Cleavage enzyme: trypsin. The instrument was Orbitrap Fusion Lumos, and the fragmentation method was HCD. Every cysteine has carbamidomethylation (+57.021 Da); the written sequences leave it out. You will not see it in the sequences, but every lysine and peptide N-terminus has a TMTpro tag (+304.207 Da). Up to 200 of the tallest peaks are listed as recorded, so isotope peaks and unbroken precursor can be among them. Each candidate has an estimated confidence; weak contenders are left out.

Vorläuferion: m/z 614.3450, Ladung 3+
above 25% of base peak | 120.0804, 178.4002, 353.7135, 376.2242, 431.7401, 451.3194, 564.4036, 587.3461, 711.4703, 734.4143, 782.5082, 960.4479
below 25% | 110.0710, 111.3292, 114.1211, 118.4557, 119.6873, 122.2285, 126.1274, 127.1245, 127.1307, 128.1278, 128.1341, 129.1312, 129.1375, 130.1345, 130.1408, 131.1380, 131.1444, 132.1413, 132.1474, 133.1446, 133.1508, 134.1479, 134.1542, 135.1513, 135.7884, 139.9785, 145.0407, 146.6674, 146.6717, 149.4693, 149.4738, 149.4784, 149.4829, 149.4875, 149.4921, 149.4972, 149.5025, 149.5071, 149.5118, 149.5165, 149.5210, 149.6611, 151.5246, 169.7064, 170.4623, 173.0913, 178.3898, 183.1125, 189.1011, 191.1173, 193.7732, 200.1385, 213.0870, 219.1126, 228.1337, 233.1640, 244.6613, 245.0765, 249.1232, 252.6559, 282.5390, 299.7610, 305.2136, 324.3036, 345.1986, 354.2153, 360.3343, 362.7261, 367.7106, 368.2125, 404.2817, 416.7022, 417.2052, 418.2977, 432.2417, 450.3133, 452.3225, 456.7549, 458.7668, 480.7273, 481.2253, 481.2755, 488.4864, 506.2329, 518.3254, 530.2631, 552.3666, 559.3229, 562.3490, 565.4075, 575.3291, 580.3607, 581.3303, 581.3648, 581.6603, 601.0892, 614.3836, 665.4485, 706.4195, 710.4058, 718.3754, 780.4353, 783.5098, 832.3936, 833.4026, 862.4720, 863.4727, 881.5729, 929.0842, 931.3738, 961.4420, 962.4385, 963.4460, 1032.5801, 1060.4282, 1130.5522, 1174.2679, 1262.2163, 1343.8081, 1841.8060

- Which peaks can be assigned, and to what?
  y1 (451.3194), y2 (564.4036), y3 (711.4703), y4 (782.5082), y5 (881.5729), b1 (404.2817), b2 (518.3254), b4 (832.3936), b5 (960.4479), b7 (1130.5522), b3-H3PO4 (587.3461), b4-H3PO4 (734.4143), b5-H3PO4 (862.4720), b7-H3PO4 (1032.5801), AF-CO internal (191.1173), QV-CO internal (200.1385), AF internal (219.1126), QV internal (228.1337), immonium F (120.0804), cleaved tag (305.2136), reporter ion (126.1274), reporter ion (127.1245), reporter ion (127.1307), reporter ion (128.1278), reporter ion (128.1341), reporter ion (129.1312), reporter ion (129.1375), reporter ion (130.1345), reporter ion (130.1408), reporter ion (131.1380), reporter ion (131.1444), reporter ion (132.1413), reporter ion (132.1474), reporter ion (133.1446), reporter ion (133.1508), reporter ion (134.1479), reporter ion (134.1542), reporter ion (135.1513), y1 isotope (452.3225), y2 isotope (565.4075), y4 isotope (783.5098), b4 isotope (833.4026), b5-H3PO4 isotope (863.4727)

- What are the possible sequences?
  1. VNS(ph)FQVAFLK, probability 0.99

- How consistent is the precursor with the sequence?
  The expected m/z is 614.3454, making the error -0.7 ppm.

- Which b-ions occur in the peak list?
  b1, b2, b4, b5 and b7.

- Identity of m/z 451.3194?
  For m/z 451.3194, the assignment is y1: the last residue (K), charge 1+.

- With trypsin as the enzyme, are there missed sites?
  None were missed.